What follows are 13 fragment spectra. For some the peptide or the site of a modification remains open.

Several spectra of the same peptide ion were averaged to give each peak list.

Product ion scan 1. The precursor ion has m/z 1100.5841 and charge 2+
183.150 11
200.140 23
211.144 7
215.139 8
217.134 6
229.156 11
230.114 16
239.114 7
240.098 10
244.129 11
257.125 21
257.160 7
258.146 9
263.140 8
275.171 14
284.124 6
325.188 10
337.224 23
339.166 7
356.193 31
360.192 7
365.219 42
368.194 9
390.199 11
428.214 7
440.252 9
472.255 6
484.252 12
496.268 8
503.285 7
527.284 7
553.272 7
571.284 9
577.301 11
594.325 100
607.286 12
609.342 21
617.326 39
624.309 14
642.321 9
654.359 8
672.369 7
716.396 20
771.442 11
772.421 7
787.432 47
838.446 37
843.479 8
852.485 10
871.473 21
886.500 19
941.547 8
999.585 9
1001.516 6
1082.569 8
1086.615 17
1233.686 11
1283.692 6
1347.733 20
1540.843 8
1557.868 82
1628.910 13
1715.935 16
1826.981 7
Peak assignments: 275.171 is y2; 390.199 is y3; 503.285 is y4; 617.326 is y5; 716.396 is y6; 787.432 is y7; 886.500 is y8; 999.585 is y9; 1086.615 is y10; 1233.686 is y11; 356.193 is b3; 484.252 is b4; 571.284 is b5; 642.321 is b6; 257.160 is y2-H2O; 258.146 is y2-NH3; 1540.843 is y14-H2O; 1826.981 is y17-H2O; 339.166 is b3-NH3; 553.272 is b5-H2O; 624.309 is b6-H2O; 200.140 is a2
First choice: NLQQSAPIN(+0.98)FSLVAVNLDQK, 0.98
Chemical formula: C97H158N26O32

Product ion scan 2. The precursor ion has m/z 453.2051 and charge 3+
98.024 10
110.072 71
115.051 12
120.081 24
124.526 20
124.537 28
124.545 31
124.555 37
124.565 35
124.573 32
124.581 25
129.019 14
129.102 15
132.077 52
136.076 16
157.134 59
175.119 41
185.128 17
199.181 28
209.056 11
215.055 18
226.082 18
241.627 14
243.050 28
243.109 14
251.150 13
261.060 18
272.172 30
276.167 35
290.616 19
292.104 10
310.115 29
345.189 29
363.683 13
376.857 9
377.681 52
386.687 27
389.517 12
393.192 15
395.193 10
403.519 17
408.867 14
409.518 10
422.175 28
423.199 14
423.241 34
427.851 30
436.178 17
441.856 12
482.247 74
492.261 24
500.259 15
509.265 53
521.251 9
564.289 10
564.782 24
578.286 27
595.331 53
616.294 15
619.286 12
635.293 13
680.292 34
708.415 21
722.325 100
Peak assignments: 175.119 is y1; 276.167 is y2; 290.616 is y4 2+; 243.109 is b2; 345.189 is y3-H2O; 395.193 is y6-NH3 2+; 226.082 is b2-NH3; 110.072 is immonium H
First choice: NQGDHLLH(+79.97)STR, 0.90
Chemical formula: C52H85N20O21P

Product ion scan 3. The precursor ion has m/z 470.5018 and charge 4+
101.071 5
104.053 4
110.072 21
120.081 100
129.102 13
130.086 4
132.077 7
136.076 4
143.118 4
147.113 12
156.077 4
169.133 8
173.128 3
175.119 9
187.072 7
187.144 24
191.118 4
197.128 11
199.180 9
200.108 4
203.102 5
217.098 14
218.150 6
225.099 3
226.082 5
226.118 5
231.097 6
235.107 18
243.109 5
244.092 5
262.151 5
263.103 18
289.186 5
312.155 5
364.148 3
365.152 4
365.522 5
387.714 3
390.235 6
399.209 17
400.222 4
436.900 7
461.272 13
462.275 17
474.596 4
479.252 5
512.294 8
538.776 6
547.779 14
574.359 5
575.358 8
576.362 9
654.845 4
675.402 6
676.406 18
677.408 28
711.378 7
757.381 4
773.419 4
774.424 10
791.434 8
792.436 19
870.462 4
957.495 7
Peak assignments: 175.119 is y1; 262.151 is y2; 399.209 is y3; 200.108 is y3 2+; 512.294 is y4; 757.381 is y6; 870.462 is y7; 957.495 is y8; 479.252 is y8 2+; 547.779 is y9 2+; 365.522 is y9 3+; 654.845 is y11 2+; 436.900 is y11 3+; 711.378 is y12 2+; 474.596 is y12 3+; 244.092 is b2; 538.776 is y9-H2O 2+; 226.082 is b2-H2O; 101.071 is immonium Q; 104.053 is immonium M; 110.072 is immonium H
First choice: N(+0.98)QTLLTLHSLNMLHSR, 0.99
Chemical formula: C80H135N25O25S

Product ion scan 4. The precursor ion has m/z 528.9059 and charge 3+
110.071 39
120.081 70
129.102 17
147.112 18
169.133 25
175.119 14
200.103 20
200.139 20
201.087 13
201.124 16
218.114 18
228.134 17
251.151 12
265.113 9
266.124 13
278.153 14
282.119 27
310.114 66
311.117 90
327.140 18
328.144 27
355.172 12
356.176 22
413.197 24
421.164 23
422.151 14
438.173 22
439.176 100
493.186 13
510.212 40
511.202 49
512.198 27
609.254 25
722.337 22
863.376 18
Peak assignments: 147.112 is y1; 278.153 is y2; 609.254 is y5; 722.337 is y6; 228.134 is b2; 863.376 is b7; 129.102 is y1-H2O; 200.139 is a2; 120.081 is immonium F
First choice: NLNMNFELSDEMK, 0.90
Chemical formula: C66H105N17O24S2

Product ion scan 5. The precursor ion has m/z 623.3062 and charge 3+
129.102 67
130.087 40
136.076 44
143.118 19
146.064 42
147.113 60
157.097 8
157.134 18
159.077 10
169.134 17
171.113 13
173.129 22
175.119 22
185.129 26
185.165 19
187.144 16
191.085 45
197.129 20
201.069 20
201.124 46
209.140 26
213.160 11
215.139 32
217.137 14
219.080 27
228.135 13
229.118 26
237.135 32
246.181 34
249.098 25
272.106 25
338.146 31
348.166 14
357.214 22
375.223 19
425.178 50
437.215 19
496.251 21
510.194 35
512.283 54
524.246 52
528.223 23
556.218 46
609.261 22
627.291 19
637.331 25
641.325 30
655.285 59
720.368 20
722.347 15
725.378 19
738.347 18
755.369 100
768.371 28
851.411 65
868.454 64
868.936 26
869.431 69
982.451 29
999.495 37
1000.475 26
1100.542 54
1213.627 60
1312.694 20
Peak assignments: 147.113 is y1; 246.181 is y2; 375.223 is y3; 512.283 is y4; 641.325 is y5; 755.369 is y6; 868.454 is y7; 999.495 is y8; 1100.542 is y9; 1213.627 is y10; 1312.694 is y11; 725.378 is y12 2+; 868.936 is y15 2+; 219.080 is b2; 556.218 is b5; 655.285 is b6; 768.371 is b7; 129.102 is y1-H2O; 130.087 is y1-NH3; 357.214 is y3-H2O; 738.347 is y6-NH3; 201.069 is b2-H2O; 272.106 is b3-H2O; 851.411 is b8-H2O; 982.451 is b9-H2O; 191.085 is a2; 528.223 is a5; 627.291 is a6; 159.077 is internal-SA; 185.165 is internal-VL-CO; 187.144 is internal-LT-CO; 197.129 is internal-LT-H2O; 201.124 is internal-EV-CO; 209.140 is internal-HV-CO; 213.160 is internal-VL; 215.139 is internal-LT; 228.135 is internal-LN; 229.118 is internal-EV; 237.135 is internal-HV; 338.146 is internal-AEH; 425.178 is internal-SAEH; 437.215 is internal-AEHV; 510.194 is internal-NEHE
First choice: MSAEHVLTMLNEHEVK, 0.99
Chemical formula: C79H130N22O26S2

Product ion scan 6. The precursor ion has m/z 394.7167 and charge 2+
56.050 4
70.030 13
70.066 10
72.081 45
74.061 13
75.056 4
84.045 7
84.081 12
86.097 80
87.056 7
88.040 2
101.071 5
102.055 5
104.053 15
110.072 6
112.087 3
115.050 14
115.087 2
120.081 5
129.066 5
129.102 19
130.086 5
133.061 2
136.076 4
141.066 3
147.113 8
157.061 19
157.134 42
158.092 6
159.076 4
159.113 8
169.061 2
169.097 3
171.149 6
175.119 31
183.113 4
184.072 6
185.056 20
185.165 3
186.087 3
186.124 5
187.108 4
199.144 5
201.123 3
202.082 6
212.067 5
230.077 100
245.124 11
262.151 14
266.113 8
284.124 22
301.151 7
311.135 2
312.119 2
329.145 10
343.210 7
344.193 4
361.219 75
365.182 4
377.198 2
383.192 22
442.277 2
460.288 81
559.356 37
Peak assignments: 175.119 is y1; 262.151 is y2; 361.219 is y3; 460.288 is y4; 559.356 is y5; 230.077 is b2; 329.145 is b3; 158.092 is y1-NH3; 245.124 is y2-NH3; 343.210 is y3-H2O; 344.193 is y3-NH3; 442.277 is y4-H2O; 212.067 is b2-H2O; 311.135 is b3-H2O; 312.119 is b3-NH3; 87.056 is a1; 202.082 is a2; 301.151 is a3; 159.113 is internal-VS-CO; 169.097 is internal-VS-H2O; 171.149 is internal-VV-CO; 187.108 is internal-VS; 199.144 is internal-VV; 72.081 is immonium V; 112.087 is immonium R-NH3
First choice: NN(+0.98)VVVSR, 0.55; N(+0.98)NVVVSR, 0.45
The doubt is over which residue is modified.

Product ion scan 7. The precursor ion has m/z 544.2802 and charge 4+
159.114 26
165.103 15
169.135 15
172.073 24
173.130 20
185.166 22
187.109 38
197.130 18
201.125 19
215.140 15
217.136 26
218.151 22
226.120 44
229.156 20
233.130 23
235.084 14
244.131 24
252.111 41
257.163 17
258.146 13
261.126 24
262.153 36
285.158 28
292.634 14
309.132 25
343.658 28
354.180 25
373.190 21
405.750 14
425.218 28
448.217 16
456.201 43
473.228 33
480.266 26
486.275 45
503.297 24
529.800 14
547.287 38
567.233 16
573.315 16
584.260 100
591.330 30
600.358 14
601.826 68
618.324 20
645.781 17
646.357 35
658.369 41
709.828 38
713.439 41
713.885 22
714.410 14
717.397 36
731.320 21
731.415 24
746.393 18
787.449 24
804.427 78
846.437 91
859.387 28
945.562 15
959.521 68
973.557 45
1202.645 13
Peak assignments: 218.151 is y2; 503.297 is y4; 618.324 is y5; 731.415 is y6; 846.437 is y7; 959.521 is y8; 480.266 is y8 2+; 529.800 is y9 2+; 573.315 is y10 2+; 1202.645 is y11; 601.826 is y11 2+; 658.369 is y12 2+; 252.111 is b2; 309.132 is b3; 456.201 is b4; 584.260 is b5; 292.634 is b5 2+; 859.387 is b7; 201.125 is y2-NH3; 486.275 is y4-NH3; 713.885 is y13-NH3 2+; 235.084 is b2-NH3; 567.233 is b5-NH3; 159.114 is internal-SV-CO; 187.109 is internal-SV; 226.120 is internal-GSV-H2O; 244.131 is internal-GSV; 258.146 is internal-LGS
First choice: NHGFQFQLGSVIDIDREAK, 0.99
Chemical formula: C96H148N28O30

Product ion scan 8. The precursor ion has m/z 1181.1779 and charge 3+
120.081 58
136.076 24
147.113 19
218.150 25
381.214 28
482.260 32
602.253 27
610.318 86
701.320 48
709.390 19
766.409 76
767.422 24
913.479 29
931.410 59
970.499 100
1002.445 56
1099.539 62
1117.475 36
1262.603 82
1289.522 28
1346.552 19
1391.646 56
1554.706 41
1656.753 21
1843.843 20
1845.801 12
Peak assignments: 147.113 is y1; 218.150 is y2; 381.214 is y3; 482.260 is y4; 610.318 is y6; 709.390 is y7; 766.409 is y8; 913.479 is y9; 970.499 is y10; 1099.539 is y11; 1262.603 is y12; 1391.646 is y13; 1554.706 is y14; 1843.843 is y17; 120.081 is immonium F; 136.076 is immonium Y; 767.422 is y8 13C
First choice: N(+0.98)DRTDVTEAN(+0.98)GDGFGFSTTYEYEGFGVGATYAK, 0.85
Chemical formula: C155H217N37O59

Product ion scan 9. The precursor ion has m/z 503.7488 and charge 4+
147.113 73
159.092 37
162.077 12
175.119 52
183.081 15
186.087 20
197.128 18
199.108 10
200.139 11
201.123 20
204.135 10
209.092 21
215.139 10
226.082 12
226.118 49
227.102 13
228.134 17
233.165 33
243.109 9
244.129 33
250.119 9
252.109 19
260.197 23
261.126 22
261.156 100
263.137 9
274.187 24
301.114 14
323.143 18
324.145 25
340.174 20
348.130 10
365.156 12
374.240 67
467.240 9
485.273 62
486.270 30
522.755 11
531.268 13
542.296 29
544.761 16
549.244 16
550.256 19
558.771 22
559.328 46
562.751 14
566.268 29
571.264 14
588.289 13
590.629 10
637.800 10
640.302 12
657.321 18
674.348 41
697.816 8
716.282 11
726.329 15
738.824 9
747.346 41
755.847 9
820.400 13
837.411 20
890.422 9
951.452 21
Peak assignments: 147.113 is y1; 261.156 is y2; 374.240 is y3; 674.348 is y6; 837.411 is y7; 951.452 is y8; 544.761 is y9 2+; 637.800 is y10 2+; 590.629 is y14 3+; 243.109 is b2; 531.268 is b8 2+; 588.289 is b9 2+; 755.847 is b12 2+; 244.129 is y2-NH3; 485.273 is y4-NH3; 542.296 is y5-NH3; 657.321 is y6-NH3; 226.082 is b2-NH3; 522.755 is b8-NH3 2+; 186.087 is internal-GQ; 199.108 is internal-PE-CO; 200.139 is internal-IN-CO; 209.092 is internal-PE-H2O; 227.102 is internal-PE; 228.134 is internal-IN; 252.109 is internal-HN; 301.114 is internal-N(+0.98)GQ; 324.145 is internal-WH; 566.268 is internal-ELWH; 159.092 is immonium W; 486.270 is y4-NH3 13C
First choice: NQRPELWHNYN(+0.98)GQINK, 0.99
Chemical formula: C88H130N28O27

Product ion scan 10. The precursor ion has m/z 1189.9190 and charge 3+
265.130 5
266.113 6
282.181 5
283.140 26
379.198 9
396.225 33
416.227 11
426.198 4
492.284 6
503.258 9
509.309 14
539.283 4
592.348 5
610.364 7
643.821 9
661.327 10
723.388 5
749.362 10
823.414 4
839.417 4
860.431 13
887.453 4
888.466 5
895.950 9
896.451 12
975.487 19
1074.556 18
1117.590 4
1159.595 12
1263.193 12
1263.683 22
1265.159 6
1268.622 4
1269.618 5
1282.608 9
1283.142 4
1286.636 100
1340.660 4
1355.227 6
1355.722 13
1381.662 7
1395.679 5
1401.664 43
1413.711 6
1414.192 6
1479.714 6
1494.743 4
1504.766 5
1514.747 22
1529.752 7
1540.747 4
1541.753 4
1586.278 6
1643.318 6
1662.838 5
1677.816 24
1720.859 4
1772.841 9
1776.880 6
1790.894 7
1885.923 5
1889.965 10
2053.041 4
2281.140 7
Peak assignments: 416.227 is y4; 503.258 is y5; 661.327 is y7; 975.487 is y10; 1074.556 is y11; 1286.636 is y13; 643.821 is y13 2+; 1401.664 is y14; 1514.747 is y15; 1677.816 is y16; 839.417 is y16 2+; 1776.880 is y17; 1283.142 is y25 2+; 1340.660 is y26 2+; 1414.192 is y27 2+; 1479.714 is y28 2+; 1643.318 is y31 2+; 283.140 is b3; 396.225 is b4; 509.309 is b5; 610.364 is b6; 888.466 is b8; 896.451 is b17 2+; 1268.622 is y13-H2O; 1269.618 is y13-NH3; 749.362 is y15-NH3 2+; 265.130 is b3-H2O; 266.113 is b3-NH3; 379.198 is b4-NH3; 492.284 is b5-NH3; 592.348 is b6-H2O; 723.388 is b7-H2O; 823.414 is b15-H2O 2+; 282.181 is internal-PAL; 426.198 is internal-PDVN; 539.283 is internal-PDVNI
First choice: NPALITMFDR(+0.98)PTFSAGAVYIDPDVNISGTSPSGR, 0.95
Chemical formula: C157H243N41O52S

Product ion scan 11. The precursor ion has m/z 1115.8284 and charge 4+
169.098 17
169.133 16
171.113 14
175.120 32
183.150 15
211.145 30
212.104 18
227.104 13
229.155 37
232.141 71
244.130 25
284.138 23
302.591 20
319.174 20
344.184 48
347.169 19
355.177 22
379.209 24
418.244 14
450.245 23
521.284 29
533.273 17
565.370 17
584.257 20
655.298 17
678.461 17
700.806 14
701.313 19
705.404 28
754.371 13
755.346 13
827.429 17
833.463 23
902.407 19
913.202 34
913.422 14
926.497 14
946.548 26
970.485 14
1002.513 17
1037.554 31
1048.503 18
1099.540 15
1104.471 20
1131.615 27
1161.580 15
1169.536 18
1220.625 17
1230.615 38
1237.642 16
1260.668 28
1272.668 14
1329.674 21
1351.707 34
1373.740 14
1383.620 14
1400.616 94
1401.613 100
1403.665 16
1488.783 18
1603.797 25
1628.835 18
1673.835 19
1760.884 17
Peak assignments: 175.120 is y1; 379.209 is y3; 450.245 is y4; 521.284 is y5; 705.404 is y7; 833.463 is y8; 946.548 is y9; 1131.615 is y11; 1260.668 is y12; 1373.740 is y13; 1488.783 is y14; 1603.797 is y15; 1037.554 is b10; 1237.642 is b12; 1351.707 is b13; 347.169 is internal-AAGF; 355.177 is internal-PWA
First choice: MTITPATHAISINPATGEQLSVLPWAGVDDIENALQLAAAGFR, 0.90
Chemical formula: C198H315N53O62S

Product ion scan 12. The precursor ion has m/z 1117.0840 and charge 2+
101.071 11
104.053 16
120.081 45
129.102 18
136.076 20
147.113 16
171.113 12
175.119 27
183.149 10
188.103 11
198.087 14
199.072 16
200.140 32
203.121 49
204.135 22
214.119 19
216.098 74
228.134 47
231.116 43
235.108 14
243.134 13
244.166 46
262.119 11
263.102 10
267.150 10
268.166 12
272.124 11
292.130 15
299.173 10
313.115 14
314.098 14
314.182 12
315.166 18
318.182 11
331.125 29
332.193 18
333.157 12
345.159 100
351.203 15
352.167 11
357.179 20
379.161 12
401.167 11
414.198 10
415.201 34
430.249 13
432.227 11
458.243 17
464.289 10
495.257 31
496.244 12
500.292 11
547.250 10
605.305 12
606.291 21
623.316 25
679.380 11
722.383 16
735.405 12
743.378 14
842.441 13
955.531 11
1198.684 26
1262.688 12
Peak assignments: 147.113 is y1; 244.166 is y2; 735.405 is y6; 1262.688 is y11; 231.116 is b2; 345.159 is b3; 458.243 is b4; 743.378 is b7; 129.102 is y1-H2O; 1198.684 is y11-CH4SO; 679.380 is y12-H2O 2+; 203.121 is a2; 430.249 is a4; 268.166 is internal-PLG; 272.124 is internal-GVD; 357.179 is internal-NLE; 379.161 is internal-SQY; 401.167 is internal-EGVD; 414.198 is internal-NLEG; 415.201 is internal-PLGM(+15.99); 101.071 is immonium Q; 104.053 is immonium M; 136.076 is immonium Y
First choice: MVNLEGVDIPLGM(+15.99)ISQYLPK, 0.90
Chemical formula: C100H165N23O30S2

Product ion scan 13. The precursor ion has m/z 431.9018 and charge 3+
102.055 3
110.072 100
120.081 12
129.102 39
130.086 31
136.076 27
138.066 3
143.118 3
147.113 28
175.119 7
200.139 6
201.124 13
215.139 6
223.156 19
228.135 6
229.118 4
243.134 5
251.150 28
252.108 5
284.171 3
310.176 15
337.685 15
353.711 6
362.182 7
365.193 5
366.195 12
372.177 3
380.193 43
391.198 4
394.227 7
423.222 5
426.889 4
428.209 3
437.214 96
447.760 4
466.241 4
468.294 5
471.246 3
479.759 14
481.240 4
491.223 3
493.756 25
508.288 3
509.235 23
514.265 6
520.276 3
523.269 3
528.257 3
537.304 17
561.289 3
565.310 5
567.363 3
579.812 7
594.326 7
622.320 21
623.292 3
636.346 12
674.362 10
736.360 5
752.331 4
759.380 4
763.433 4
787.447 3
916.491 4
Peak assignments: 147.113 is y1; 284.171 is y2; 468.294 is y4; 567.363 is y5; 447.760 is y9 2+; 129.102 is y1-H2O; 130.086 is y1-NH3; 110.072 is immonium H
First choice: NN(+0.98)GIAANAVALHK, 0.75; N(+0.98)NGIAANAVALHK, 0.10
The doubt is over which residue is modified.

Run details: Sample: Escherichia coli. Fragmentation: HCD.